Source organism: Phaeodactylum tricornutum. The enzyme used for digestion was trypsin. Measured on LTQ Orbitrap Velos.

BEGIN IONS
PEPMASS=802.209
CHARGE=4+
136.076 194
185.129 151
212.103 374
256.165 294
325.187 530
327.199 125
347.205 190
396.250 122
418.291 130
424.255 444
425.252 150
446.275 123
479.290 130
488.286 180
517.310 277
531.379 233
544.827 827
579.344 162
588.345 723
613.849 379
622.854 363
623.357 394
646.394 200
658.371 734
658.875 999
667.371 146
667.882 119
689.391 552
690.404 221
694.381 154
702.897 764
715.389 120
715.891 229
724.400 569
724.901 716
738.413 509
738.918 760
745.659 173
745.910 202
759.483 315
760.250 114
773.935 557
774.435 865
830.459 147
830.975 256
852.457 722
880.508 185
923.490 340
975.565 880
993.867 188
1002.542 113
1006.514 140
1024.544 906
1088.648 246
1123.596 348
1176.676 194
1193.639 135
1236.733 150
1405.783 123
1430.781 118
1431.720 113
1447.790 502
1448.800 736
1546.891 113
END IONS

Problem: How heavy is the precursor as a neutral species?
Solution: A neutral mass of 3204.807 Da follows from (m/z − 1.00728) × 4.

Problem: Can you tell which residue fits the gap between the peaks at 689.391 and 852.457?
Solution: Subtraction gives 163.066, which matches the residue mass of tyrosine (Y) (163.063).

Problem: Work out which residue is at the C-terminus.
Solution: Arginine (R).

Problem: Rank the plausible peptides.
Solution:
1) (itraq8)-LLDLTDLSSAAAAIVPNLVTAYTAAVATR (confidence 0.99)

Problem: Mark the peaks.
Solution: imm(Y) = 136.076 | internal AAI = 256.165 | internal PNL = 325.187 | y3 = 347.205 | b1 = 418.291 | internal IVPN = 424.255 | y4 = 446.275 | y5 = 517.310 | b2 = 531.379 | y6 = 588.345 | y13-NH3++ = 667.371 | y7 = 689.391 | y14-H2O++ = 715.389 | y14-NH3++ = 715.891 | y14++ = 724.400 | y14++ iso1 = 724.901 | b4 = 759.483 | y15++ = 773.935 | y15++ iso1 = 774.435 | y16++ = 830.459 | y8 = 852.457 | y9 = 923.490 | b6 = 975.565 | y10-H2O = 1006.514 | y10 = 1024.544 | b7 = 1088.648 | y11 = 1123.596 | y14-NH3 = 1430.781 | y14 = 1447.790 | y14 iso1 = 1448.800 | b13 = 1546.891